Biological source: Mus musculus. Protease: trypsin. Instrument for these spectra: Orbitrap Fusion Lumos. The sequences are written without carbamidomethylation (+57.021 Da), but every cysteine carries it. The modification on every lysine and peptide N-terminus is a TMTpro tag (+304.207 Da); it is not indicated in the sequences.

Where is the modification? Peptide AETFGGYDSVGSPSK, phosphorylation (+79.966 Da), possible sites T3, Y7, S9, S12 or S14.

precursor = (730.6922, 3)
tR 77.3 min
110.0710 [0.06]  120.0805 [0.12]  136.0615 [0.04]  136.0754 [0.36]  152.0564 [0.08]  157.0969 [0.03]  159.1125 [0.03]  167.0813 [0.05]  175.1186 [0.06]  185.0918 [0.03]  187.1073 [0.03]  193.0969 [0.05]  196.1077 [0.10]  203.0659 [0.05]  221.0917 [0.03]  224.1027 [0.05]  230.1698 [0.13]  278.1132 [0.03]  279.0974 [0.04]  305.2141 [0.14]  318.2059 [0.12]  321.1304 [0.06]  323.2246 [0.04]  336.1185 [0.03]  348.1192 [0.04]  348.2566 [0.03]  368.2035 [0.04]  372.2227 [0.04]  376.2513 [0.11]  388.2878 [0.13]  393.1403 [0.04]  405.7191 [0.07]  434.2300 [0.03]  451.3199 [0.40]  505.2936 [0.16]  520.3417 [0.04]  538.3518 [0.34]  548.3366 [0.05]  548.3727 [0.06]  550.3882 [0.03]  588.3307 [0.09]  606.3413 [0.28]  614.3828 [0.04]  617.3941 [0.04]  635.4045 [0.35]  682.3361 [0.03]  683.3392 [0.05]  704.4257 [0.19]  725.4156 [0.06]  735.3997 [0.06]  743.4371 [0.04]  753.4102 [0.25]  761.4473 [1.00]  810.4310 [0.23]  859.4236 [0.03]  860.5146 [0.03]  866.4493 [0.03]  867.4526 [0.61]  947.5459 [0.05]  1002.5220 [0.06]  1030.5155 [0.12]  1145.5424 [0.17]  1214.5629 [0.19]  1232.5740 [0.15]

S12, not S14, is consistent with y3 2+ at 318.2059, y2 at 538.3518 and y3 at 635.4045. Judged by y5 at 859.4236 and b9 at 1232.5740, the fit is to S12 and not to S9. The assignment to S12 agrees with b7 at 1030.5155, b8 at 1145.5424 and b9 at 1232.5740, while the assignment to Y7 does not. The modification sits at S12, so the peptide is AETFGGYDSVGS(ph)PSK.

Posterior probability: 99%
Fragment ions: 120.0805 = immonium F, 136.0754 = immonium Y, 157.0969 = int. VG, 159.1125 = int. SV-CO, 167.0813 = int. PS-H2O, 185.0918 = int. PS, 187.1073 = int. SV, 193.0969 = int. GY-CO, 203.0659 = int. DS, 221.0917 = int. GY, 278.1132 = int. GGY, 279.0974 = int. YD, 305.2141 = intact tag, 318.2059 = y3 2+, 336.1185 = int. GYD, 348.2566 = a1, 376.2513 = b1, 393.1403 = int. GGYD, 451.3199 = y1, 505.2936 = b2, 520.3417 = y2-H2O, 538.3518 = y2, 588.3307 = b3-H2O, 606.3413 = b3, 617.3941 = y3-H2O, 635.4045 = y3, 704.4257 = y4-H3PO4, 725.4156 = a4, 735.3997 = b4-H2O, 753.4102 = b4, 761.4473 = y5-H3PO4, 810.4310 = b5, 859.4236 = y5, 860.5146 = y6-H3PO4, 867.4526 = b6, 947.5459 = y7-H3PO4, 1002.5220 = a7, 1030.5155 = b7, 1145.5424 = b8, 1214.5629 = b9-H2O, 1232.5740 = b9